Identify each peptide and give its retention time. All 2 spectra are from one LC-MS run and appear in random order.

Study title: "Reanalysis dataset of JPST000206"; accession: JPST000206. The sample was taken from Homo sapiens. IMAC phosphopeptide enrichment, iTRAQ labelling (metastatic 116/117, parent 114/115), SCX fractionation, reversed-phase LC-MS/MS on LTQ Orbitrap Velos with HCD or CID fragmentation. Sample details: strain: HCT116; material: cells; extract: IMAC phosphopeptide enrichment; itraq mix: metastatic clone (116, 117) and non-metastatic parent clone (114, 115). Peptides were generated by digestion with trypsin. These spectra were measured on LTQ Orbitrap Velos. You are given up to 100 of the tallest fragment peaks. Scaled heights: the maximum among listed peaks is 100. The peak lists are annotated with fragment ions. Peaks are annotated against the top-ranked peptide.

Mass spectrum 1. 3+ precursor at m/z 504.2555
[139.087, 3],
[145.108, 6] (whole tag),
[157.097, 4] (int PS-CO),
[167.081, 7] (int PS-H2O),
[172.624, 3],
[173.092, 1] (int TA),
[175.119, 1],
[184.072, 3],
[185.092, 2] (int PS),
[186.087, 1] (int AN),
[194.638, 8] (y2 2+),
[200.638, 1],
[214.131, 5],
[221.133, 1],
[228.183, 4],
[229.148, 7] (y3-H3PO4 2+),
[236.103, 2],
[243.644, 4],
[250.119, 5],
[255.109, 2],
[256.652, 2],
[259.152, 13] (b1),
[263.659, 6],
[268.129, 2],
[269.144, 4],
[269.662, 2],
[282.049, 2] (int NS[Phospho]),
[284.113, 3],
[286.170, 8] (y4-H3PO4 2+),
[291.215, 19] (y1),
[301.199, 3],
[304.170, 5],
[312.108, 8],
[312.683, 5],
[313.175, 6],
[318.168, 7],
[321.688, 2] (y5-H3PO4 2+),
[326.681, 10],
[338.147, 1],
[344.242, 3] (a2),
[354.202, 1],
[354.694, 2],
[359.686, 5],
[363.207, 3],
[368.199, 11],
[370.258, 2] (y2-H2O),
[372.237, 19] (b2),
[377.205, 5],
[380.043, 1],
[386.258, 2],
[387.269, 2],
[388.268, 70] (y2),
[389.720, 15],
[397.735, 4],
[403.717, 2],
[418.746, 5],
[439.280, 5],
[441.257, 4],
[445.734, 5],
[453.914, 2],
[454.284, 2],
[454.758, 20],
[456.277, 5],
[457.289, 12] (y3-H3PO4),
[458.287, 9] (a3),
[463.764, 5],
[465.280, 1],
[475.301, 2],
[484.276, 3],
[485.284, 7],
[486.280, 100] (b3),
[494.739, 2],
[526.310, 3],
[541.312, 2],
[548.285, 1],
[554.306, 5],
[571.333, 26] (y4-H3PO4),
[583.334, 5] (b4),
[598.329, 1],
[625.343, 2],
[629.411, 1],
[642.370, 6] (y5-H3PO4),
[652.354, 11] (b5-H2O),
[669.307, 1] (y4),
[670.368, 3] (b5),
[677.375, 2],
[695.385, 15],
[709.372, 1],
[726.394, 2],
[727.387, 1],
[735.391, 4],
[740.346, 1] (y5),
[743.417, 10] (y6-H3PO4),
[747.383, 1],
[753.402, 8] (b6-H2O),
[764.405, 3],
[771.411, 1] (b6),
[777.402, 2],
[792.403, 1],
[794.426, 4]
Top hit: [iTRAQ4plex]-NINPSTANS[Phospho]PK[iTRAQ4plex]
Posterior probability: 0.99
Elution time: 17.7 minutes

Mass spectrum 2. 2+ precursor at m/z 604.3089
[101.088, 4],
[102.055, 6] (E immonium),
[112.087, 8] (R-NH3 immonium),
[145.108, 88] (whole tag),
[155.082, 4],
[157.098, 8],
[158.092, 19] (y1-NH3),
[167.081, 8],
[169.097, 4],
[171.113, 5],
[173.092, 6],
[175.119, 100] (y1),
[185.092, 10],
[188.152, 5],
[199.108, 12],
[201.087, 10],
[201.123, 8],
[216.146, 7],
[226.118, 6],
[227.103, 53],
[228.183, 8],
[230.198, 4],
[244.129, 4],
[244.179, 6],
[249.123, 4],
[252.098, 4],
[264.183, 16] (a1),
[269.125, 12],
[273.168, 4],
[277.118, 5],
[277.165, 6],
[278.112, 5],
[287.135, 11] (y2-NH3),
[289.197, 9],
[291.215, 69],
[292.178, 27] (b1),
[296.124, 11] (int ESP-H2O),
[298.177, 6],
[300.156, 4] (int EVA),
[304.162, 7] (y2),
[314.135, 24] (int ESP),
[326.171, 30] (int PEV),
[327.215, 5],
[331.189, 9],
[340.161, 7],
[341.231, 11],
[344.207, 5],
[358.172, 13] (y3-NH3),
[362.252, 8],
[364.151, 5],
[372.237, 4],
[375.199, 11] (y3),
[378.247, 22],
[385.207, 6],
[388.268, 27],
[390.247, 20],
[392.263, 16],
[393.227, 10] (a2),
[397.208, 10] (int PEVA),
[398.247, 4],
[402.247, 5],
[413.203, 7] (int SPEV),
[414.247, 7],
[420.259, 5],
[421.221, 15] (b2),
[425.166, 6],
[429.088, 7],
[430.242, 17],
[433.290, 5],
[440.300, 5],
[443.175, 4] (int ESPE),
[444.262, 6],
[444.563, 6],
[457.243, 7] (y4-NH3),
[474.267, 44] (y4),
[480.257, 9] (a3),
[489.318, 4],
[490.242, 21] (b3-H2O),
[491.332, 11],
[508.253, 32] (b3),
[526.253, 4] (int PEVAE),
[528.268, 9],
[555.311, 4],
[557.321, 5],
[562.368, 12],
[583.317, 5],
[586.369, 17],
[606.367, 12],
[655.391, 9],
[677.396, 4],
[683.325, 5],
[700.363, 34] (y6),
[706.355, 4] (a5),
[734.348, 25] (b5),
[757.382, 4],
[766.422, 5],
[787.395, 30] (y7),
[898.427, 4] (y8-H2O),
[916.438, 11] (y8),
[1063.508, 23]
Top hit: [iTRAQ4plex]-FESPEVAER
Posterior probability: 0.99
Elution time: 42.9 minutes